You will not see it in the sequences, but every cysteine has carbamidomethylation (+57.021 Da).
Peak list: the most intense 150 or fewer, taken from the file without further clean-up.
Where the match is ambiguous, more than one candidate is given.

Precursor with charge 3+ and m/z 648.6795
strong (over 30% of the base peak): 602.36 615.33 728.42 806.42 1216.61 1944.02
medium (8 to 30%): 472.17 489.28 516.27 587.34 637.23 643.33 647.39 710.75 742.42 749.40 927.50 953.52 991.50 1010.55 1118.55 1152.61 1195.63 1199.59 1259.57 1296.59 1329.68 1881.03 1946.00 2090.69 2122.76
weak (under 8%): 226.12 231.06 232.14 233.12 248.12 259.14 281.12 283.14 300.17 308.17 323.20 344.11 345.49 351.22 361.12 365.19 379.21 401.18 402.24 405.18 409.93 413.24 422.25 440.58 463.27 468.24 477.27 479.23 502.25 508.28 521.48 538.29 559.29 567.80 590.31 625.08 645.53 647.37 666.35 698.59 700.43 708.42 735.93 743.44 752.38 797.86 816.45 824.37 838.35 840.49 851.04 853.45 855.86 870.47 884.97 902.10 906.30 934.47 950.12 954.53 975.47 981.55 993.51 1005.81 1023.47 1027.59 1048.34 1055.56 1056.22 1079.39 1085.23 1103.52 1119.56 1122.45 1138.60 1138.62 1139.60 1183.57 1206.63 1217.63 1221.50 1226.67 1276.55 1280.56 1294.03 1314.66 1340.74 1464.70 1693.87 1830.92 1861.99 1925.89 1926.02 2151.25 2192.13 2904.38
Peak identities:
y2: 232.14
y4: 402.24
y5: 489.28
y6: 602.36
y7: 749.40
y8: 806.42
y9: 934.47
y10: 991.50
y12: 1216.61
y13: 1329.68
y16: 1693.87
y17: 1830.92
b3: 379.21
b4: 516.27
b5: 615.33
b6: 728.42
b7^2+: 413.24
b8: 953.52
b8^2+: 477.27
b9: 1010.55
b10: 1138.60
b11: 1195.63
y8-CH4SO: 742.42
y9-CH4SO: 870.47
y10-CH4SO: 927.50
y11-CH4SO: 1055.56
y12-CH4SO: 1152.61
y12-NH3: 1199.59
b9-NH3: 993.51
a3: 351.22
a5: 587.34
a6: 700.43
parent: 1944.02
int PQ: 226.12
int PQG: 283.14
int GM(+15.99)LS: 405.18
int HQHV: 502.25
b8 iso1: 954.53
b10 iso1: 1139.60
Call: IHQHVLPQGQGM(+15.99)LSGIGR (0.99)
Modified residues: oxidation on M12
Formula: C83H138N28O24S
Calculated mass: 1943.0159 Da
Mass error: +0.4 ppm
Explained intensity: 61%
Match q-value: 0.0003
Protein: Nuclear pore complex protein Nup133 (Nup133, Q8R0G9)
Position in protein: 239-256
Measured neutral mass: 1943.017 Da
Residues whose order the peaks leave open: G15-I16, G17-R18

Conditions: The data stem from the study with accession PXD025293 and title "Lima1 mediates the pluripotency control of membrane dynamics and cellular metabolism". This sample is of Mus musculus origin. Recorded for this sample: treatment: proximity-dependent biotinylation of Lima1 interactors; extract: anti-biotin antibody enrichment of biotinylated peptides. Peptides were generated by digestion with trypsin. Instrument: timsTOF Pro. Peaks come from MaxQuant's processed lists, in which most multiply charged fragments are given as 1+.